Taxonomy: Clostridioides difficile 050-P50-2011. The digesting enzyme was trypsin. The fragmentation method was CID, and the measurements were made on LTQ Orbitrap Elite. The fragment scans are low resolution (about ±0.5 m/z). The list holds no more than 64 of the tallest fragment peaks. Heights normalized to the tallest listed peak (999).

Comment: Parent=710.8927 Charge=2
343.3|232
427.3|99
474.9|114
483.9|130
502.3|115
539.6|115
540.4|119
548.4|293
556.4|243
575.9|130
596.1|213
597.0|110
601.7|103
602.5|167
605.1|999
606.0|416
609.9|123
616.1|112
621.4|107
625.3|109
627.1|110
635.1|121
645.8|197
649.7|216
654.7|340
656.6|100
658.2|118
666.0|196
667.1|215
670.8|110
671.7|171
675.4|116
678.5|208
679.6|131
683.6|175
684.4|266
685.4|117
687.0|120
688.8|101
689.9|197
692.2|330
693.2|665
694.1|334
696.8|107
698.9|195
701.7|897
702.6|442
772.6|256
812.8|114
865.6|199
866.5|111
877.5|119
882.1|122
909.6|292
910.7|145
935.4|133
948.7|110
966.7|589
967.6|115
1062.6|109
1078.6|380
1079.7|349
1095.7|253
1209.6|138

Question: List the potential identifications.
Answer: IVIEGHTDNVPVK (confident, 99%)

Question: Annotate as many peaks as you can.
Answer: 343.3 [y(3)] | 427.3 [a(4)] | 483.9 [y(9)^2+] | 548.4 [y(10)^2+] | 556.4 [y(5)] | 605.1 [y(11)^2+] | 654.7 [y(12)^2+] | 701.7 [prec-H2O^2+] | 772.6 [y(7)] | 865.6 [b(8)] | 866.5 [b(8) 13C] | 909.6 [y(8)] | 910.7 [y(8) 13C] | 966.7 [y(9)] | 967.6 [y(9) 13C] | 1078.6 [b(10)] | 1095.7 [y(10)]